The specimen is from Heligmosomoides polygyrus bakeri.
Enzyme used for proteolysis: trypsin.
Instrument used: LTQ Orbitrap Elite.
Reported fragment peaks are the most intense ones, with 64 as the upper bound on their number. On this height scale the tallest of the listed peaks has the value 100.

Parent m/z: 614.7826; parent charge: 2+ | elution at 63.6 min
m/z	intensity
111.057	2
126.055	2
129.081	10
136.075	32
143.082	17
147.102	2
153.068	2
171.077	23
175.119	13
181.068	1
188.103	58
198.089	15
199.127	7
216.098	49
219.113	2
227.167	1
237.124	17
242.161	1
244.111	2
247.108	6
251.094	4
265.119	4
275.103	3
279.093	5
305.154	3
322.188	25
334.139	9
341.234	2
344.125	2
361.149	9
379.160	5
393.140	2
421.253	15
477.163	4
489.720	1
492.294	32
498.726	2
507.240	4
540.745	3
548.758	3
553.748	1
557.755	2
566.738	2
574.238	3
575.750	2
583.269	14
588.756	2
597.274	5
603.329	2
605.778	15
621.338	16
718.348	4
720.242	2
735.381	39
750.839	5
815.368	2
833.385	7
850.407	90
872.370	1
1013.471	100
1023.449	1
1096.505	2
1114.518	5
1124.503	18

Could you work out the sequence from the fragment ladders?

The neutral mass calculated from the precursor m/z 614.7826 and charge 2+ is 1227.551 Da.

Reading the y ions from the C-terminus, with water plus a proton (19.018) as the start:
y1 175.119: +156.101 = R
y2 322.188: +147.069 = F
y3 421.253: +99.065 = V
y4 492.294: +71.041 = A
y5 621.338: +129.044 = E
y6 735.381: +114.043 = N
y7 850.407: +115.026 = D
y8 1013.471: +163.064 = Y
y9 1114.518: +101.047 = T
From the last y ion to the whole peptide (MH+): 114.04 = N

b fragments, read from the N-terminus, starting with one proton (1.007):
b2 216.098: +215.091 = a mass that would fit N + T, or Q + S
b3 379.160: +163.062 = Y

The matched peptide reads NTYDNEAVFR and has a calculated mass of 1227.552 Da.

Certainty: very high, 99%
Marked peaks: 175.119 is y1, 322.188 is y2, 421.253 is y3, 492.294 is y4, 621.338 is y5, 735.381 is y6, 850.407 is y7, 1013.471 is y8, 507.240 is y8^2, 1114.518 is y9, 216.098 is b2, 379.160 is b3, 603.329 is y5-18, 718.348 is y6-17, 833.385 is y7-17, 498.726 is y8-17^2, 1096.505 is y9-18, 548.758 is y9-18^2, 198.089 is b2-18, 361.149 is b3-18, 477.163 is b4-17, 720.242 is b6-17, 188.103 is a2, 605.778 is prec-18^2, 237.124 is int TY-28, 247.108 is int TY-18, 265.119 is int TY, 393.140 is int YDN, 136.075 is imm. Y